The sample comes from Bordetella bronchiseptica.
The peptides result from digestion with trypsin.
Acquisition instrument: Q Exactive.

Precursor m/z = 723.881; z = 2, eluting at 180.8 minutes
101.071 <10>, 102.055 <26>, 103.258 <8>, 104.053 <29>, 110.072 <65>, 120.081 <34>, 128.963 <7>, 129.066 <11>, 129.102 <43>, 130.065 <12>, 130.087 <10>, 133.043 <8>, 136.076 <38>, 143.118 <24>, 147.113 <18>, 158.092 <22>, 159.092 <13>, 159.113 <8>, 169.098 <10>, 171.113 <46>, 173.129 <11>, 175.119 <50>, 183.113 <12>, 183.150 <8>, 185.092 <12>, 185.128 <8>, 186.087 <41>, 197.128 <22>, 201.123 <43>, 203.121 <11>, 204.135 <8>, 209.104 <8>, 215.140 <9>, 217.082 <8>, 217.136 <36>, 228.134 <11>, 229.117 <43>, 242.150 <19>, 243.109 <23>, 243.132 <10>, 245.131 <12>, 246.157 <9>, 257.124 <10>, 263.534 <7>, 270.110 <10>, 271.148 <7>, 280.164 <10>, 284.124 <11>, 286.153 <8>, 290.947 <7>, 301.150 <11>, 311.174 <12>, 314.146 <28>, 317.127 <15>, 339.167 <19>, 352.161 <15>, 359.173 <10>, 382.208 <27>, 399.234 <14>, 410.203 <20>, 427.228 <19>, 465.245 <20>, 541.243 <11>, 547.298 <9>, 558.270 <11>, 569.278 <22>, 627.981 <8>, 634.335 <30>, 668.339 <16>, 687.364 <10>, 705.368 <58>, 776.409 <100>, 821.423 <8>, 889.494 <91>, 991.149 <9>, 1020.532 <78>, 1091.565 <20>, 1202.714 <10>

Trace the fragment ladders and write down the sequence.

The precursor has m/z 723.881 and charge 2+, which gives a neutral mass of 1445.747 Da.

The y ladder begins at 19.018 (water plus a proton) and is read from the C-terminus:
y1 175.119: +156.101 = R
y2 246.157: +71.038 = A
y(n) 547.298: +301.141 = a gap, left open
y(n) 634.335: +87.037 = S
y(n) 705.368: +71.033 = A
y(n) 776.409: +71.041 = A
y(n) 889.494: +113.085 = L/I
y(n) 1020.532: +131.038 = M
y(n) 1091.565: +71.033 = A
Last y ion to MH+: 355.19 = a gap, left open

b-ion ladder, read starting at the N-terminus, from a single proton (1.007):
b2 171.113: +170.106 = a gap consistent with A + V, or G + L/I
b3 242.150: +71.037 = A
b5 427.228: +185.078 = a gap consistent with A + N, or G + Q
b6 558.270: +131.042 = M

Joining the ladders at b 242.150 and y 1091.565: 114.05 = N

The steps fix [170.106]ANAMLAAS[301.141]AR, where a mass stands for residues that they leave open. Each L may be isoleucine.

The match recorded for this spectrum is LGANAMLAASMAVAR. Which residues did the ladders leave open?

LG accounts for the 170.106 gap (calc. 170.106).
MAV accounts for the 301.141 gap (calc. 301.146).
The peptide's calculated mass is 1445.748 Da.

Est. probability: 99%
Fragment annotation:
101.071: GA-CO internal
104.053: imm M
129.066: GA internal
143.118: a2
158.092: y1-NH3
171.113: b2
175.119: y1
185.128: LA internal
186.087: AN internal
217.136: ML-CO internal
242.150: b3
243.109: GAN internal
245.131: ML internal
246.157: y2
257.124: ANA internal
314.146: GANA internal
317.127: NAM internal
339.167: b4-NH3
399.234: y4-NH3
410.203: b5-NH3
427.228: b5
541.243: b6-NH3
547.298: y5
558.270: b6
634.335: y6
687.364: y7-H2O
705.368: y7
776.409: y8
889.494: y9
1020.532: y10
1091.565: y11